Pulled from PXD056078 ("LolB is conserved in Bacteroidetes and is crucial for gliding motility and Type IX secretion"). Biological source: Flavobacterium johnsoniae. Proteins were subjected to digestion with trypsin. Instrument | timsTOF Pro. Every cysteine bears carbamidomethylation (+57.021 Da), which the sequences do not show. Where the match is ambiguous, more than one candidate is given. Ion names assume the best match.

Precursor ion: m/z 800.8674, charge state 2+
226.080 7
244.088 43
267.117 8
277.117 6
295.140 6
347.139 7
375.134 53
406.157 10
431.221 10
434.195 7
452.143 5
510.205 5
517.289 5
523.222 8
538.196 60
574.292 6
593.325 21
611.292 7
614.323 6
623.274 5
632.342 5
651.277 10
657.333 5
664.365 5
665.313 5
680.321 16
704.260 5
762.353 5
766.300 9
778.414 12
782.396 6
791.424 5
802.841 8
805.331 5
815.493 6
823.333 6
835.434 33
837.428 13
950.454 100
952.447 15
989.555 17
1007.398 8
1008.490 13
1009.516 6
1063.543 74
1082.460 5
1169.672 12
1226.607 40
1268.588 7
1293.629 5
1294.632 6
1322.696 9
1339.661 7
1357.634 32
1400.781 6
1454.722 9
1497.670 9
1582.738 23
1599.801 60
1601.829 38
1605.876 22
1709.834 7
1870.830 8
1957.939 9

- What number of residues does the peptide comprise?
  14 amino acid residues.

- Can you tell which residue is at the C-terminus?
  The residue is lysine (K).

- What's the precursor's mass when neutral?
  Using (m/z − 1.00728) × 2, the mass is 1599.720 Da.

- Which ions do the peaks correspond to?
  593.325 (y_5), 664.365 (y_6 +A), 778.414 (y_7 +N), 835.434 (y_8 +G), 950.454 (y_9 +D), 1063.543 (y_10 +I), 1226.607 (y_11 +Y), 1357.634 (y_12 +M), 244.088 (b_2 +NE), 375.134 (b_3 +M), 538.196 (b_4 +Y), 651.277 (b_5 +I), 766.300 (b_6 +D), 823.333 (b_7 +G), 1339.661 (y_12-H2O), 226.080 (b_2-H2O), 805.331 (b_7-H2O), 347.139 (a_3), 277.117 (internal EF), 523.222 (internal MYID)

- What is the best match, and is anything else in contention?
  * NEMYIDGNAGEFIK	0.99